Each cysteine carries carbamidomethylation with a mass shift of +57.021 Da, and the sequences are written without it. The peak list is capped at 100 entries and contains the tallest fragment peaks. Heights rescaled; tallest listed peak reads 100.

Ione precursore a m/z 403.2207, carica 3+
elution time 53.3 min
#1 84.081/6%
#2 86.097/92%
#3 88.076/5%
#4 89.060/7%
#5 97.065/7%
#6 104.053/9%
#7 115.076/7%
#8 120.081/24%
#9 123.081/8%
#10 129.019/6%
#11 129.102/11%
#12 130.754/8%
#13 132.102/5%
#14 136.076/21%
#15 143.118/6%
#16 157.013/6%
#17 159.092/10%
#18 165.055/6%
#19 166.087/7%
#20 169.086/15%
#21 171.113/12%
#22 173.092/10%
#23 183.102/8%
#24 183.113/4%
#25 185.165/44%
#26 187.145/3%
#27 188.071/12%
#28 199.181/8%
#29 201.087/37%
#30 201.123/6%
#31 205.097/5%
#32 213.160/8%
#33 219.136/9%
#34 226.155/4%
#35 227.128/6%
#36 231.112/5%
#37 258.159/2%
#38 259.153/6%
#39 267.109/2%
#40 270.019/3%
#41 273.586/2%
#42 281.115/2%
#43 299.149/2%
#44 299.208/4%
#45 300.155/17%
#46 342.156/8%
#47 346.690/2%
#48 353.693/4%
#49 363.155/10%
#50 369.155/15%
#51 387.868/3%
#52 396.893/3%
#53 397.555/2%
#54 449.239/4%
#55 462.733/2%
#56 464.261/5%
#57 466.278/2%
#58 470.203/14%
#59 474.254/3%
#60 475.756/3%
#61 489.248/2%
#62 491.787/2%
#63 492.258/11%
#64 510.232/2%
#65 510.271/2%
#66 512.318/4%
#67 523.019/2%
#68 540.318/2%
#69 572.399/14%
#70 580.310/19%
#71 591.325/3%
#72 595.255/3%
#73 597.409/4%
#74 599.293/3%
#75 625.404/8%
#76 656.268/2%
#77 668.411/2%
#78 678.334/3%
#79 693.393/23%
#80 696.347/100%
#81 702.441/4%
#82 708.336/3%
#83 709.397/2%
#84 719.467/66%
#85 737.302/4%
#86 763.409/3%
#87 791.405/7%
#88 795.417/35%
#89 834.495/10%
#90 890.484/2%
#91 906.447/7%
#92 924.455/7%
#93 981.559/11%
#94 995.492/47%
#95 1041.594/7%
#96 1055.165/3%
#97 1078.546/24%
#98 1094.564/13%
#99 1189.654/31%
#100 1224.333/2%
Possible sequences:
#1 LVAEVPKEHW [firm, 99%]
Chemical formula: C57H86N14O15
Calculated mass: 1206.6397 Da
From protein: Diamine acetyltransferase 1 (SAT1, P21673)
Position in protein: 55-64
Organism: Homo sapiens
Observed mass: 1206.640 Da
Residues the ladder does not order: K7-E8
Fragment annotation: 696.347 [y5], 86.097 [Imm-L/I], 995.492 [y8], 185.165 [a2], 795.417 [y6], 300.155 [VAE internal], 1094.564 [y9], 492.258 [PKEH internal], 159.092 [Imm-W], 342.156 [y2], 213.160 [b2], 924.455 [y7], 906.447 [y7-H2O], 84.081 [Imm-K-NH3], 205.097 [y1], 599.293 [y4], 678.334 [y5-H2O], 462.733 [y7 2+], 489.248 [y8-H2O 2+]

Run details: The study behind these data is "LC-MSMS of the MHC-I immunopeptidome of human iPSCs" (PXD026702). The analysed material came from Homo sapiens. Measurement was carried out with no protease digestion. Analysis was carried out on Q Exactive HF.